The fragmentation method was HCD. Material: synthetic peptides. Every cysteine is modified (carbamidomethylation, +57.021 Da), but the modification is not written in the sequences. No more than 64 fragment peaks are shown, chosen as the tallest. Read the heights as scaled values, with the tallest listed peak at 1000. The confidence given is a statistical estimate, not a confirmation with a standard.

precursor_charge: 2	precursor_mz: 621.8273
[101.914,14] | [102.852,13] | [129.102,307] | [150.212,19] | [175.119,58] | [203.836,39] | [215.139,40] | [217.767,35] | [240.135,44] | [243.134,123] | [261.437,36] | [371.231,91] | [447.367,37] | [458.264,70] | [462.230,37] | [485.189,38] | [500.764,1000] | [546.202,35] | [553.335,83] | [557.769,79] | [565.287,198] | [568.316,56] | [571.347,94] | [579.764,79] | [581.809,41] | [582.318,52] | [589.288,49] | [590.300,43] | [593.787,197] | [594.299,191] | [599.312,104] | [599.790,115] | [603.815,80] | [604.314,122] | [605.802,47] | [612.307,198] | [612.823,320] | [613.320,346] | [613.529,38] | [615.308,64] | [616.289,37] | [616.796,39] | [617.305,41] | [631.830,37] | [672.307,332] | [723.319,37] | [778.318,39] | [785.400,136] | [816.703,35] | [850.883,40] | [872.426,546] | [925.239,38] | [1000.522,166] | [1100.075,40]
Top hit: LEKSIGNYYR, 99%
Mods: none
Molecular formula: C56H87N15O17
Monoisotopic mass: 1241.6404 Da
Intensity explained: 58%
Bond coverage: 6 of 9
Measured neutral mass: 1241.640 Da
Residues whose order the peaks leave open: G6-Y9
Matched peaks:
m/z 175.12: y1
m/z 215.14: a2
m/z 243.13: b2
m/z 371.23: b3
m/z 458.26: b4
m/z 500.76: y8 2+
m/z 553.34: b5-H2O
m/z 565.29: y9 2+
m/z 571.35: b5
m/z 612.82: prec-H2O 2+
m/z 613.32: prec-NH3 2+
m/z 672.31: y5
m/z 785.40: y6
m/z 872.43: y7
m/z 1000.52: y8